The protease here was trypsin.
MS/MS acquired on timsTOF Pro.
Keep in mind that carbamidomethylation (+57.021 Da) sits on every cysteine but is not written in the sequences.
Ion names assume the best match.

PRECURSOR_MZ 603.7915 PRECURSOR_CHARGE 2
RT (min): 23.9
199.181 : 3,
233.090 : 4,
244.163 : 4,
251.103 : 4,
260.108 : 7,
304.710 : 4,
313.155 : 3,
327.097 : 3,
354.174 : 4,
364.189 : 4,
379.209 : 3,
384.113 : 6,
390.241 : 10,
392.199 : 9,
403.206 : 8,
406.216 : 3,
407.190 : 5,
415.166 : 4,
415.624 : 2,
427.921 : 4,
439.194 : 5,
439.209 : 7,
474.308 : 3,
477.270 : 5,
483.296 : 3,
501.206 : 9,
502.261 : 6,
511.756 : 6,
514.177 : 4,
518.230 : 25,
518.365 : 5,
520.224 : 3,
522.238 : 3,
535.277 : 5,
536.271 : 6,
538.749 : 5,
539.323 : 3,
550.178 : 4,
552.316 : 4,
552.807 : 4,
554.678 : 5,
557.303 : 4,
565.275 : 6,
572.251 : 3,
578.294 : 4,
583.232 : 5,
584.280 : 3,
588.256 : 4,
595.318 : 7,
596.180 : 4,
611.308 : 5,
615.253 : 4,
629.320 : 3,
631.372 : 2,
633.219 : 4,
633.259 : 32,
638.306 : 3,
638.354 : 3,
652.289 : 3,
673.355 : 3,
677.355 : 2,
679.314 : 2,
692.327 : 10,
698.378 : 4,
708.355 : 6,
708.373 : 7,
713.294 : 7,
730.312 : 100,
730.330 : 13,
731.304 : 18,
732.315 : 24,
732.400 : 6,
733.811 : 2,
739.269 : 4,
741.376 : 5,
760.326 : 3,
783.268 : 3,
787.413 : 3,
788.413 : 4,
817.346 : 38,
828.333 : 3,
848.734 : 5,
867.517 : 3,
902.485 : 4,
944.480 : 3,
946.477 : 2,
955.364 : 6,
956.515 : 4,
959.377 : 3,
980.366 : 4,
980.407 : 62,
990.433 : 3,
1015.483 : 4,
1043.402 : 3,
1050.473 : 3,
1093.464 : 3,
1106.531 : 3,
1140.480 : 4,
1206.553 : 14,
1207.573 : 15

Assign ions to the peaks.
* 403.206 = y3
* 518.230 = y4
* 633.259 = y5
* 730.312 = y6
* 817.346 = y7
* 980.407 = y8
* 390.241 = b3
* 477.270 = b4
* 501.206 = y4-NH3
* 615.253 = y5-H2O
* 713.294 = y6-NH3
* 199.181 = a2
* 251.103 = internal YS
* 364.189 = internal IYS

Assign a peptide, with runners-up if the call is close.
LIYSPN(deam)DNNR [secure, 99%]

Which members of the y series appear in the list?
y3, y4, y5, y6, y7 and y8.

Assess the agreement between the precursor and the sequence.
That is an error of +0.6 ppm, since the calculated m/z is 603.7911.